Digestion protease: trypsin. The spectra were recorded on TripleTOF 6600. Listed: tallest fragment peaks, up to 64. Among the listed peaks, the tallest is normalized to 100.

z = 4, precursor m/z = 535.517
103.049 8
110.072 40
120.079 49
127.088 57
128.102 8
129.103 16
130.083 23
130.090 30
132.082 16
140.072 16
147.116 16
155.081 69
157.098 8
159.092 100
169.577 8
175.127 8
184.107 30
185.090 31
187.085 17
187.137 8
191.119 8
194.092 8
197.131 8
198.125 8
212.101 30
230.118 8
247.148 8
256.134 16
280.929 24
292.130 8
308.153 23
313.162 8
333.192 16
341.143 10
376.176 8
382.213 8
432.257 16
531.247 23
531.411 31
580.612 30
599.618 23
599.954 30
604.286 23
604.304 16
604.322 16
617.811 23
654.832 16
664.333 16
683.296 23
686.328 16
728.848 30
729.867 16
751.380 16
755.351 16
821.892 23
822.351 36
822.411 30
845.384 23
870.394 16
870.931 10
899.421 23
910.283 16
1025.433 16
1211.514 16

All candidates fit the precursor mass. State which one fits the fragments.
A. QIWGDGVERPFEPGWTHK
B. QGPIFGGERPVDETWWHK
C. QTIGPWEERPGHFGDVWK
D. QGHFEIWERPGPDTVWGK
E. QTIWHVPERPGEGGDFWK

QTIGPWEERPGHFGDVWK, listed as C. How many b and y ions match? 1 for A, 1 for B, 12 for C, 1 for D and 4 for E.

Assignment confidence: 99%
Peak assignments:
147.12,y1
333.19,y2
432.26,y3
604.30,y5
751.38,y6
664.33,y11^2+
728.85,y12^2+
821.89,y13^2+
870.39,y14^2+
580.61,y14^3+
599.62,y15^3+
230.12,b2
129.10,y1-H2O
130.08,y1-NH3
212.10,b2-H2O
382.21,b4-H2O
617.81,b11-NH3^2+
686.33,b12-NH3^2+
845.38,b15-H2O^2+
531.25,prec-NH3^4+
127.09,int. GP-CO
155.08,int. GP
110.07,imm. H
120.08,imm. F
159.09,imm. W
599.95,y15^3+ M+1